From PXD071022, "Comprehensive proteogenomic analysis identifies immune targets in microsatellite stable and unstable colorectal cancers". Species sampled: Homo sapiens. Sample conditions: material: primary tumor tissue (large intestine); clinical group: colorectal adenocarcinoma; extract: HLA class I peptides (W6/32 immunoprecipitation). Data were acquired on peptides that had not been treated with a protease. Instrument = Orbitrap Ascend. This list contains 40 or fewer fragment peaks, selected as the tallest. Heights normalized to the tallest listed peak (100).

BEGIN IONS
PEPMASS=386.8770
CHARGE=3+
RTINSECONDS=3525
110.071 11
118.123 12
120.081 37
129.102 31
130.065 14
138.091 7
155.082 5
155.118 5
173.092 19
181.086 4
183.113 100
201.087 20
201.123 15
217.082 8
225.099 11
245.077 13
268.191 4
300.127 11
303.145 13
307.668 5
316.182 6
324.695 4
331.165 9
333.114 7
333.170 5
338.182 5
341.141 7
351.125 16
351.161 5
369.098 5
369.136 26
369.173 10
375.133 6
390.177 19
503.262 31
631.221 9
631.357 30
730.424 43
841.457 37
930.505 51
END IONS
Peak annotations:
- 303.15: y2
- 390.18: y3
- 503.26: y4
- 631.36: y5
- 316.18: y5^2
- 730.42: y6
- 930.51: y8
- 307.67: y5-NH3^2
- 841.46: y7-H2O
- 201.12: a2
- 173.09: int(AE-CO)
- 201.09: int(AE)
- 225.10: int(SH)
- 338.18: int(ISH)
- 110.07: imm. H
- 120.08: imm. F
Proposed peptide: EVAEVKISHF, high
Modifications: none
Elemental formula: C53H83N13O16
Share of listed intensity explained: 52%
Cleavages seen: 6 of 9
From protein: Abnormal spindle-like microcephaly-associated protein (ASPM, Q8IZT6)
Residues: 73-82
Measured neutral mass: 1157.609 Da